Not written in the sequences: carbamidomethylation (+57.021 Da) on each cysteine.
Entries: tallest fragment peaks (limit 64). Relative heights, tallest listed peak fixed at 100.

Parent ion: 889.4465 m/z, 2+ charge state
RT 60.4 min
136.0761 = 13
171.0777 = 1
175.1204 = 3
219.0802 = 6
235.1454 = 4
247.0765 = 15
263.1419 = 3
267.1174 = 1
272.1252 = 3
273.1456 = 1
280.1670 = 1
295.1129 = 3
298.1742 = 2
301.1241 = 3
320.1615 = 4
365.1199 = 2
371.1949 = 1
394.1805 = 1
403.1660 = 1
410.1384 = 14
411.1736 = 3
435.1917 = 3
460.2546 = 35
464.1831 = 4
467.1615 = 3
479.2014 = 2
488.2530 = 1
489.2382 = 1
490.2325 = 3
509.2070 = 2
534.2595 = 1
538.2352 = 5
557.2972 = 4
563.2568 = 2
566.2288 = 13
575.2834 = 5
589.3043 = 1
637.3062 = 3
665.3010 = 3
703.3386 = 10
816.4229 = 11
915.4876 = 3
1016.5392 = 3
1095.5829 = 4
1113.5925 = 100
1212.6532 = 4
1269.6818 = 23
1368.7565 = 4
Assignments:
m/z 175.1204: y1
m/z 460.2546: y4
m/z 575.2834: y5
m/z 703.3386: y7
m/z 816.4229: y8
m/z 915.4876: y9
m/z 1016.5392: y10
m/z 1113.5925: y11
m/z 557.2972: y11 2+
m/z 1212.6532: y12
m/z 1269.6818: y13
m/z 1368.7565: y14
m/z 247.0765: b2
m/z 410.1384: b3
m/z 509.2070: b4
m/z 566.2288: b5
m/z 665.3010: b6
m/z 1095.5829: y11-H2O
m/z 219.0802: a2
m/z 538.2352: a5
m/z 637.3062: a6
m/z 235.1454: int. YV-CO
m/z 263.1419: int. YV
m/z 267.1174: int. MY-CO
m/z 272.1252: int. N(+0.98)GV
m/z 280.1670: int. VPT-H2O
m/z 295.1129: int. MY
m/z 298.1742: int. VPT
m/z 320.1615: int. YVG
m/z 394.1805: int. MYV
m/z 136.0761: Imm-Y
ID: DMYVGVPTVIGAN(+0.98)GVER
Assignment confidence: firm
Monoisotopic mass: 1776.8716 Da
Explained intensity: 89%
Protein's organism: Brucella abortus
Measured neutral mass: 1776.878 Da

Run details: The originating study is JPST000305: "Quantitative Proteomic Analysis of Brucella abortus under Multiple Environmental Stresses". Taxon: Brucella abortus. Conditions of this sample: strain: 104-M; material: cells. Proteins were subjected to digestion with trypsin. Instrument | Q Exactive.